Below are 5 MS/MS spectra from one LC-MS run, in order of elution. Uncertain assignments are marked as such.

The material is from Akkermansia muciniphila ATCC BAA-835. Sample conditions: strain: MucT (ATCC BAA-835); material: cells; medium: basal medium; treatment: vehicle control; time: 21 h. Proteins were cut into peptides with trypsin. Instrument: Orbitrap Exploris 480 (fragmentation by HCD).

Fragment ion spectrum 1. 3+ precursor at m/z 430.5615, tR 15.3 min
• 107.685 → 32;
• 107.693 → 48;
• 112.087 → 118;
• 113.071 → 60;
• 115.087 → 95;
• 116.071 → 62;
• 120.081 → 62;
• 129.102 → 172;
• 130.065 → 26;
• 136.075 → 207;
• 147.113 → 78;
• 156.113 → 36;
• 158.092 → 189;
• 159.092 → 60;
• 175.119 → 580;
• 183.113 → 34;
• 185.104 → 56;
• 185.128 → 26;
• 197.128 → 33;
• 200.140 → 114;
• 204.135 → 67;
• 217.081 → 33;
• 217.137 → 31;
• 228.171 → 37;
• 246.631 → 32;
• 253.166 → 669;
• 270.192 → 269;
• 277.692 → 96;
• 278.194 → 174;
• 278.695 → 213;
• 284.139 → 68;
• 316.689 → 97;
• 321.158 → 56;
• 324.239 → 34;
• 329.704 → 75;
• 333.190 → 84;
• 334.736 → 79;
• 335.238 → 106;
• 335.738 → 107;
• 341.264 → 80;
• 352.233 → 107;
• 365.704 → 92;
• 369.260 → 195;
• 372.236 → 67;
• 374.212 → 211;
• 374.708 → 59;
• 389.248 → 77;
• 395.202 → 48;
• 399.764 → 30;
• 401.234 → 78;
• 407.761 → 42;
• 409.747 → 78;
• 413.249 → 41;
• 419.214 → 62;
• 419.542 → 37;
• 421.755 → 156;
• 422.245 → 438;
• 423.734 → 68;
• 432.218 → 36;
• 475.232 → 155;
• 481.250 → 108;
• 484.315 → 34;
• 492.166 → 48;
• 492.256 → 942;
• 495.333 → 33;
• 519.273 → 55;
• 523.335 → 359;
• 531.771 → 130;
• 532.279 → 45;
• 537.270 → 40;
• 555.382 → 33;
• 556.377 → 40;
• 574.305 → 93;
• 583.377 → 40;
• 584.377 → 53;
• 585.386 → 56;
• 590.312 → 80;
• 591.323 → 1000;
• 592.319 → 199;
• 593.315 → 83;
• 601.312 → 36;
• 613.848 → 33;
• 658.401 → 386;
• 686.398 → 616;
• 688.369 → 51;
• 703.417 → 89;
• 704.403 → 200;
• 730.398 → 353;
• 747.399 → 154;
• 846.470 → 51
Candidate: NLTDVDDKTIR
Estimated confidence: fairly confident
Chemical formula: C53H92N16O21 | Calculated mass: 1288.6623 Da | Protein match: Cysteine--tRNA ligase (cysS, B2UQX2) | Observed mass: 1288.663 Da
Assignments:
imm R-NH3: 112.087
y1-NH3: 158.092
y1: 175.119
a2: 200.140
y5++: 316.689
y3: 389.248
y7++: 423.734
y8++: 481.250
y9++: 531.771
y6: 747.399
y7: 846.470
Probably mixed in: IRVPGYR (2+), giving b2 270.192, b3 369.260, y3 395.202, y4 492.256, b5 523.335, y5 591.323, b6 686.398

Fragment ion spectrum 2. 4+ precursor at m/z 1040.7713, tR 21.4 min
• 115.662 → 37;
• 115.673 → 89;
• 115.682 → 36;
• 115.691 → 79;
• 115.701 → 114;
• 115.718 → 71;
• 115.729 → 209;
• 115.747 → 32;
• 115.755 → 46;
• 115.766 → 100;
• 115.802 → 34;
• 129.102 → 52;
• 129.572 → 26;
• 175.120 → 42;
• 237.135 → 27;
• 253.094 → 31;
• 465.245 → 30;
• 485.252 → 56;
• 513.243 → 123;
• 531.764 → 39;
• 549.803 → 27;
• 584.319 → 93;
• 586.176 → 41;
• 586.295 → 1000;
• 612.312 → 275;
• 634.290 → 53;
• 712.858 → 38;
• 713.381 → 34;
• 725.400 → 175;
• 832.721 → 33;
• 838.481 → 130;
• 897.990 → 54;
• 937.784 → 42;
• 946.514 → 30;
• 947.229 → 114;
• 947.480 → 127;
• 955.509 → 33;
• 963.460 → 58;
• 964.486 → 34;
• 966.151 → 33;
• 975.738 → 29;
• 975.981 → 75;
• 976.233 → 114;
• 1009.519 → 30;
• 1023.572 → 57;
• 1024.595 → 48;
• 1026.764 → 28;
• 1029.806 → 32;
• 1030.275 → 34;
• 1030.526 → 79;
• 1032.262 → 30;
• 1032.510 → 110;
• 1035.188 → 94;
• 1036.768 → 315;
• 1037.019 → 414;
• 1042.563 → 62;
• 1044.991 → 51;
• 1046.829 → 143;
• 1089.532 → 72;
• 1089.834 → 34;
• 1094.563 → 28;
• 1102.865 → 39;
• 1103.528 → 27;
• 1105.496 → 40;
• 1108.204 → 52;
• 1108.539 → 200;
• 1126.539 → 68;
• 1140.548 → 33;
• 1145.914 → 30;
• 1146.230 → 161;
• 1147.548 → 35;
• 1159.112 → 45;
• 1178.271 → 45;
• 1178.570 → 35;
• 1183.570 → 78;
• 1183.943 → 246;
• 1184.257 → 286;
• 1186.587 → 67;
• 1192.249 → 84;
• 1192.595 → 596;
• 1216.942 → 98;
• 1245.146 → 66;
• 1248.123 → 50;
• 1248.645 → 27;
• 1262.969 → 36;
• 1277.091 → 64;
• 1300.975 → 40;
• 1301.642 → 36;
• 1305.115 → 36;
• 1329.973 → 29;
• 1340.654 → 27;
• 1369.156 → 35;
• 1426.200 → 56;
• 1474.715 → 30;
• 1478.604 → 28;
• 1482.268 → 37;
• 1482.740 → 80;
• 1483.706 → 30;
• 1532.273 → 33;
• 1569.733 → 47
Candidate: FLDHVIIGKPTETTNKNYYSYNHPGGDRLKDPGQER
Estimated confidence: fairly confident
Chemical formula: C184H279N53O58 | Calculated mass: 4159.0512 Da | Protein match: DNA repair protein RadC (Amuc_1231, B2URH1) | Observed mass: 4159.056 Da
Assignments:
y1: 175.120
LDHV internal: 465.245
a4: 485.252
b4: 513.243
y9++: 549.803
a5: 584.319
y5: 586.295
b5: 612.312
y13++: 712.858
b6: 725.400
b7: 838.481
b16++: 897.990
b17-NH3++: 946.514
y17++: 963.460
y18++: 1044.991
y29+++: 1108.204
y19++: 1126.539
y30+++: 1145.914
y20++: 1183.570
b31+++: 1192.249

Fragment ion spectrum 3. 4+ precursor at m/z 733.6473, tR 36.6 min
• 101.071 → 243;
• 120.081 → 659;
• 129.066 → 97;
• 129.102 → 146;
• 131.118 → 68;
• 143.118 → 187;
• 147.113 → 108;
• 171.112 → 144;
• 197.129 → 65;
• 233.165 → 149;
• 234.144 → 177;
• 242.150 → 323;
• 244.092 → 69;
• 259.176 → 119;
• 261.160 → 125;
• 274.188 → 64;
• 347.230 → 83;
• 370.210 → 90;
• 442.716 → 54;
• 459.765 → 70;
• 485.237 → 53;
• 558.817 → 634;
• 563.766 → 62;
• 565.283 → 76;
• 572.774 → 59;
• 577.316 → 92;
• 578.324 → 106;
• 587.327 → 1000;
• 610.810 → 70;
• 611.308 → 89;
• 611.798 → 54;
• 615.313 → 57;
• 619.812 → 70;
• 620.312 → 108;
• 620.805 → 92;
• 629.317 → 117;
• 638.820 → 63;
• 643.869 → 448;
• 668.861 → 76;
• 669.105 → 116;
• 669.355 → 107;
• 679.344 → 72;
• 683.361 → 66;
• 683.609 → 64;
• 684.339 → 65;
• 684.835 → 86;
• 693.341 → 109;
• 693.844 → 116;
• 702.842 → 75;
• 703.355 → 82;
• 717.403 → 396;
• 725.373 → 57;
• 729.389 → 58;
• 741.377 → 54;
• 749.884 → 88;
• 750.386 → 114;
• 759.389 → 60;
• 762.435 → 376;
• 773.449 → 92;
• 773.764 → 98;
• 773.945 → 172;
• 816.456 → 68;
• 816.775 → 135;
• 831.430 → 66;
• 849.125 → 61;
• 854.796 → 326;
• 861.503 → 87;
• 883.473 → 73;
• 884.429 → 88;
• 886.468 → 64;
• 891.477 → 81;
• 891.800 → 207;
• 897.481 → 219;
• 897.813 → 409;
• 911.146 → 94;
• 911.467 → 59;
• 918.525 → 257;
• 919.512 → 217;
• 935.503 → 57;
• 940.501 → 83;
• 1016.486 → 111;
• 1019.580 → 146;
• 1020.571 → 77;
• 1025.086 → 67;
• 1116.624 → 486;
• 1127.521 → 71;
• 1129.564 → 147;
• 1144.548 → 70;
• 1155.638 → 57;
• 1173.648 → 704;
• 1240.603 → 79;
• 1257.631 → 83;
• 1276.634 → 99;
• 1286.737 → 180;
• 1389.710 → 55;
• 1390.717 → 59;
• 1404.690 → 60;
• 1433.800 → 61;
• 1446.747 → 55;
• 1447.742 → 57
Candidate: AGLQDENRPIGSFLFLGPTGVGKTELSK
Estimated confidence: confident
Chemical formula: C131H211N35O41 | Calculated mass: 2930.5502 Da | Protein match: Chaperone protein ClpB (clpB, B2UQD4) | Observed mass: 2930.560 Da
Assignments:
a2: 101.071
imm F: 120.081
b2: 129.066
y1-H2O: 129.102
GL-CO internal: 143.118
y1: 147.113
GL internal: 171.112
FL-CO internal: 233.165
y2: 234.144
b3: 242.150
QD internal: 244.092
FL internal: 261.160
y3: 347.230
b4: 370.210
b8++: 442.716
y9++: 459.765
b5: 485.237
y11++: 558.817
y5: 577.316
y12-H2O++: 578.324
y12++: 587.327
b12-H2O++: 610.810
b12-H2O++ M+1: 611.308
b12++: 619.812
y13++: 643.869
b13-H2O++: 684.339
b13-NH3++: 684.835
b13++: 693.341
b13++ M+1: 693.844
y14++: 717.403
precursor-NH3++++: 729.389
b14-NH3++: 741.377
b14++: 749.884
b14++ M+1: 750.386
y7: 762.435
y15++: 773.945
y23+++: 816.456
y24+++: 854.796
y8: 861.503
b8: 884.429
y25+++: 897.481
y25+++ M+1: 897.813
y9: 918.525
y18++: 919.512
y10: 1019.580
y11: 1116.624
y12-H2O: 1155.638
y12: 1173.648
y13: 1286.737
y14: 1433.800

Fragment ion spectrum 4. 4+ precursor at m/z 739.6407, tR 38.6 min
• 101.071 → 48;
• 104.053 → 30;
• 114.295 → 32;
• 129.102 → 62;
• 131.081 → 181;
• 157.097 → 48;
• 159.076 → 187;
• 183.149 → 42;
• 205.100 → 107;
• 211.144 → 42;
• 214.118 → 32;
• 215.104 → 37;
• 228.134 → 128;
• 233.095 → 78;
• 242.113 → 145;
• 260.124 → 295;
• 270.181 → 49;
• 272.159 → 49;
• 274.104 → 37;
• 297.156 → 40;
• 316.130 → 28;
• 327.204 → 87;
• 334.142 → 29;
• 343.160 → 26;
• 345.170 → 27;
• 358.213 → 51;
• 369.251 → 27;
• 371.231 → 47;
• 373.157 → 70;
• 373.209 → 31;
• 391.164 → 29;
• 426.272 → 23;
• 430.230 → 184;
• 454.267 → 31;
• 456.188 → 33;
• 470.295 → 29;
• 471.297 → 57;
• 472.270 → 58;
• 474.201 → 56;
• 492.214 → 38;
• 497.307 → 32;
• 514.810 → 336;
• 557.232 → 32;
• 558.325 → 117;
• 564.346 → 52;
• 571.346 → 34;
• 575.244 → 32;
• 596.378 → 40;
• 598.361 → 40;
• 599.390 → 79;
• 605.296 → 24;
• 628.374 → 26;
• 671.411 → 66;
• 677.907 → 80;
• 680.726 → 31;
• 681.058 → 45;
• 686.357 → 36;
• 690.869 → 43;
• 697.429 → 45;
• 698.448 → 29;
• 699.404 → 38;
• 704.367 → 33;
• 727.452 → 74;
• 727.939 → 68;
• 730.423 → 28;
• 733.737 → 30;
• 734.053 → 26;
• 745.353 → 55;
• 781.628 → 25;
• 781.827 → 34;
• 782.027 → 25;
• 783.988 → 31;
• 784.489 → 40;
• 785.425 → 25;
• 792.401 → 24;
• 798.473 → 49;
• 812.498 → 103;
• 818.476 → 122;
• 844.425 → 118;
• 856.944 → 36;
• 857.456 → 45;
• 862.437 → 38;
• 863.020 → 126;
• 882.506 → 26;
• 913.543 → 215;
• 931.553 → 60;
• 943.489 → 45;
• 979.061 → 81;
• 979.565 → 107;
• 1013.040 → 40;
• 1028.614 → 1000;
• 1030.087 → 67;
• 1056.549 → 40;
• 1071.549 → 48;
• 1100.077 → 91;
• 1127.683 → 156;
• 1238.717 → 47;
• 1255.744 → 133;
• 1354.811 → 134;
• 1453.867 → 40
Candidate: TDGVLTGISSGAALWAATQVARRPENEGK
Estimated confidence: tentative
Observed mass: 2954.534 Da
Assignments:
imm Q: 101.071
y1-H2O: 129.102
y4-H2O++: 215.104
b3: 274.104
b9: 844.425
y15++: 856.944
y19++: 1013.040
y9: 1056.549
y21++: 1100.077
Probably mixed in: SATMTTGLVVQVPLFIKPGEK (3+), giving b2 159.076, b3 260.124, b4 391.164, y4 430.230, b5 492.214, y5 558.325, y6 671.411, y7 818.476, b9 862.437, y9 1028.614, y10 1127.683, y11 1255.744, y12 1354.811

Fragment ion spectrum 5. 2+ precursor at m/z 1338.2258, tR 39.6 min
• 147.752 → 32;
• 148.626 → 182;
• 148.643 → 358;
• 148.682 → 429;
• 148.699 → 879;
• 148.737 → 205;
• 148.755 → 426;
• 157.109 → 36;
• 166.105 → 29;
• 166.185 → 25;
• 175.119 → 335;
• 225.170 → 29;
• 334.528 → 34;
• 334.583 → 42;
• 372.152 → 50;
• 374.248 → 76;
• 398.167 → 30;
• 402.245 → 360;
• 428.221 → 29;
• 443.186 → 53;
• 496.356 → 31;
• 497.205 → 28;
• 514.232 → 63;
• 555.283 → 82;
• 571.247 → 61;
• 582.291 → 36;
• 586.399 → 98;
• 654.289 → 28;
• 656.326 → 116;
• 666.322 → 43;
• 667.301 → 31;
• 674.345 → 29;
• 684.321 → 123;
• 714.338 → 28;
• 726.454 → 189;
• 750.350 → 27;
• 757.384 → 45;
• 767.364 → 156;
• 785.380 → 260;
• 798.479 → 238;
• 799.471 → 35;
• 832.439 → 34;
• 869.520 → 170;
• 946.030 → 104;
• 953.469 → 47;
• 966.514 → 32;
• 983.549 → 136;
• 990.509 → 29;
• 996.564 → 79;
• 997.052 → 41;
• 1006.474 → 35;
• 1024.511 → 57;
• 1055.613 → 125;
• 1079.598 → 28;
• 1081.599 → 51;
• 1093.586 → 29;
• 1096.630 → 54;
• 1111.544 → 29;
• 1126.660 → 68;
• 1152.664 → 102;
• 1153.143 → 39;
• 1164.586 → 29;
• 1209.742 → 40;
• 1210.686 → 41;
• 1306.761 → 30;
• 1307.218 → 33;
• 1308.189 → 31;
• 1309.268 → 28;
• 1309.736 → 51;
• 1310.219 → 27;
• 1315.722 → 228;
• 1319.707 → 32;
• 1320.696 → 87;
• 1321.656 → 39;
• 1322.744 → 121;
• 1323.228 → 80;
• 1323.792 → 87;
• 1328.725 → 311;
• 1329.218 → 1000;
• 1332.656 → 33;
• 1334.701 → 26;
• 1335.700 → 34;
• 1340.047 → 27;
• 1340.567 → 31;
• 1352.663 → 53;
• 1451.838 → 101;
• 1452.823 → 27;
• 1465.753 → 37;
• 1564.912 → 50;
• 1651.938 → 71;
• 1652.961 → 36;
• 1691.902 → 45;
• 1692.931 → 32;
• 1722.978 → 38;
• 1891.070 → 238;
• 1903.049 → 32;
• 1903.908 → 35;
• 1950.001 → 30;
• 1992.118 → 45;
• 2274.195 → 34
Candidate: AGQDAAGLTPAASLDPLASVAPDLVAKR
Estimated confidence: confident
Chemical formula: C116H195N33O39 | Calculated mass: 2674.4290 Da | Protein match: Uncharacterized protein (Amuc_0513, B2UNY1) | Observed mass: 2674.437 Da
Assignments:
y1-H2O: 157.109
y1: 175.119
b4: 372.152
y3: 374.248
b5: 443.186
b6-NH3: 497.205
b6: 514.232
b7: 571.247
y5: 586.399
b8-H2O: 666.322
b8-NH3: 667.301
b8: 684.321
a9: 757.384
b9-H2O: 767.364
b9: 785.380
y7: 798.479
y8: 869.520
y19++: 946.030
b11: 953.469
y20++: 996.564
b12: 1024.511
y10: 1055.613
y22++: 1081.599
b13: 1111.544
y11: 1126.660
y24++: 1152.664
b15-H2O: 1321.656
precursor-H2O++: 1329.218
y14: 1451.838
y15: 1564.912
y16: 1651.938
y17: 1722.978
y19: 1891.070
y20: 1992.118